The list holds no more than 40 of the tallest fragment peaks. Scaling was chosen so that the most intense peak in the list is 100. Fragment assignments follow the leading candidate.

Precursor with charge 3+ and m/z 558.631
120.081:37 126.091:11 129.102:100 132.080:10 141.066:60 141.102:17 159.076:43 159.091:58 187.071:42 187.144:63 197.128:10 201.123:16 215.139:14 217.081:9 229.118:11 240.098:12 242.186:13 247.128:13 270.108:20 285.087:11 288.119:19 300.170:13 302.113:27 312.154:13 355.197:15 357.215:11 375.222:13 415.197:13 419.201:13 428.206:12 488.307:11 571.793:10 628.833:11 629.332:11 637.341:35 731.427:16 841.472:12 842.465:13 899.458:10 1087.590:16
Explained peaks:
* 159.076 = a(2)+
* 159.091 = Imm-W
* 187.071 = b(2)+
* 229.118 = y(2)-H2O+
* 247.128 = y(2)+
* 270.108 = b(3)-H2O+
* 288.119 = b(3)+
* 357.215 = y(3)-H2O+
* 375.222 = y(3)+
* 415.197 = internal-LWD
* 488.307 = y(4)+
* 628.833 = y(10)-NH3++
* 629.332 = y(10)-NH3++ isotope
* 637.341 = y(10)++
* 731.427 = y(6)+
* 841.472 = y(7)-H2O+
* 842.465 = y(7)-NH3+
* 1087.590 = y(9)+
Top hit: ADTLWDIQKDLKDL [high]
Theoretical neutral mass: 1672.8672 Da | Share of listed intensity explained: 42% | Species: Homo sapiens

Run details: The sample under study is from Homo sapiens. Which fragmentation method? HCD.